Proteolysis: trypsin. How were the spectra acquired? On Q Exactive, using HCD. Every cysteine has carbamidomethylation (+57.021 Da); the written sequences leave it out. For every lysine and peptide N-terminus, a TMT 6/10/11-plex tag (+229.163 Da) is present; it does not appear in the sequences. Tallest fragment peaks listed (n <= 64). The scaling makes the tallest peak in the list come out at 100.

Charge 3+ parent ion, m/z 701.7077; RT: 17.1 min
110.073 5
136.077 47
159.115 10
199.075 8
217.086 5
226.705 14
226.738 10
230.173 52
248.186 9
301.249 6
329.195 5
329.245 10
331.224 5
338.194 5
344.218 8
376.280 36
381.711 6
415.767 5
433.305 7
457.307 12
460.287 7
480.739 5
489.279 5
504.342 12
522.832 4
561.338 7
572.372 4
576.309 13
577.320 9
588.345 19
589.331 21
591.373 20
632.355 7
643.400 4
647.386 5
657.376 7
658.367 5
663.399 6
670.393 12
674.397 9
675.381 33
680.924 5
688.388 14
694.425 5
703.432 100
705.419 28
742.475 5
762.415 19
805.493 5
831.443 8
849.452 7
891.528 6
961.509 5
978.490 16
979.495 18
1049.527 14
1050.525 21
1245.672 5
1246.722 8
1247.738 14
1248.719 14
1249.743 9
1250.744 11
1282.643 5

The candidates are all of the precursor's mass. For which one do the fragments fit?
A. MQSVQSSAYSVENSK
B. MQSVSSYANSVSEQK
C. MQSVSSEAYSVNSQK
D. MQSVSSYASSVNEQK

MQSVSSEAYSVNSQK (C).

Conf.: near certain
Marked peaks: 376.280 = y1, 504.342 = y2, 591.373 = y3, 705.419 = y4, 891.528 = y6, 489.279 = b2, 576.309 = b3, 675.381 = b4, 762.415 = b5, 849.452 = b6, 978.490 = b7, 1049.527 = b8, 688.388 = y4-17, 657.376 = b4-18, 831.443 = b6-18, 647.386 = a4, 136.077 = imm. Y, 230.173 = whole tag, 577.320 = b3 M+1, 979.495 = b7 M+1